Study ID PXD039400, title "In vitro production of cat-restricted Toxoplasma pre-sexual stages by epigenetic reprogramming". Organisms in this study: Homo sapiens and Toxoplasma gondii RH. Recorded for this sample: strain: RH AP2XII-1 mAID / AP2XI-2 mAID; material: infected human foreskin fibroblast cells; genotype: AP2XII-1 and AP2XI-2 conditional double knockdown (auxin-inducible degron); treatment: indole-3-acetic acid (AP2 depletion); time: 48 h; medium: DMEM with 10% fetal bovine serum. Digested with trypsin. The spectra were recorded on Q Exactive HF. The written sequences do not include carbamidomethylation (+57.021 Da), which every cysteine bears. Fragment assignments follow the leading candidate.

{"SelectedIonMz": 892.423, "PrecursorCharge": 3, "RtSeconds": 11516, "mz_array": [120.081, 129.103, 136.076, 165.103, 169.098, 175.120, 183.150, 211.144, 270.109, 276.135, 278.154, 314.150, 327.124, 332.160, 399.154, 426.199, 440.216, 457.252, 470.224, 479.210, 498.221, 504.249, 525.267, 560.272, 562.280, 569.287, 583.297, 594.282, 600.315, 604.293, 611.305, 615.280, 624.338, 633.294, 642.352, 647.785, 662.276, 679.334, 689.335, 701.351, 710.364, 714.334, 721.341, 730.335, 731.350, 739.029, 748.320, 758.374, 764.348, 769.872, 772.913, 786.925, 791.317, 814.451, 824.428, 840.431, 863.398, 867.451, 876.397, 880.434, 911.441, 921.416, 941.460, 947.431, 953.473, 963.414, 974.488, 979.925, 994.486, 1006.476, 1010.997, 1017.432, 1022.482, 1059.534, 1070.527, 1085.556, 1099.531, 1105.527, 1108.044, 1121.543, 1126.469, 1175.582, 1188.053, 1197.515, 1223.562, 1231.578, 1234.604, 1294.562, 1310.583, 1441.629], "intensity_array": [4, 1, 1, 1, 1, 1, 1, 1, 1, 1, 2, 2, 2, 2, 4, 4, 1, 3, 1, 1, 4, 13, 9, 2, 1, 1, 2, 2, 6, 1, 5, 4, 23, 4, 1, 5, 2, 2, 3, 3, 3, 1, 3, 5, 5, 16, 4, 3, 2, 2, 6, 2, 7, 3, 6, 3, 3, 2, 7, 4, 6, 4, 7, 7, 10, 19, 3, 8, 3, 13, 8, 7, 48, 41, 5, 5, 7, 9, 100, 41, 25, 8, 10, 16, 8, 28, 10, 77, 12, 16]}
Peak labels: y2+ 278.154 | y4+ 504.249 | y5+ 633.294 | y6+ 748.320 | y8+ 963.414 | y9+ 1126.469 | y10+ 1197.515 | y11+ 1294.562 | y11++ 647.785 | y12+ 1441.629 | b4+ 426.199 | b5+ 525.267 | b6+ 624.338 | b10+ 1022.482 | b11+ 1121.543 | y1-H2O+ 129.103 | y5-H2O+ 615.280 | a10+ 994.486 | int(PA) 169.098 | int(PGD) 270.109 | int(PAY) 332.160 | int(PGDE) 399.154 | int(PGDEV) 498.221 | int(PGDEVL) 611.305 | int(PAYSQD) 662.276 | imm(F) 120.081 | imm(Y) 136.076
Rank 1: VPNDVVPGDEVLFPAYSQDEPEMK 0.99
PTMs: none | Chemical formula: C119H179N27O41S | Monoisotopic mass: 2674.2472 Da | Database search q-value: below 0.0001 | From protein: 10 kDa chaperonin, putative (BN1205_021320, A0A0F7V4K0) | Residues whose order the peaks leave open: V1-D4, P7-E10, S17-Q18, P21-E22, M23-K24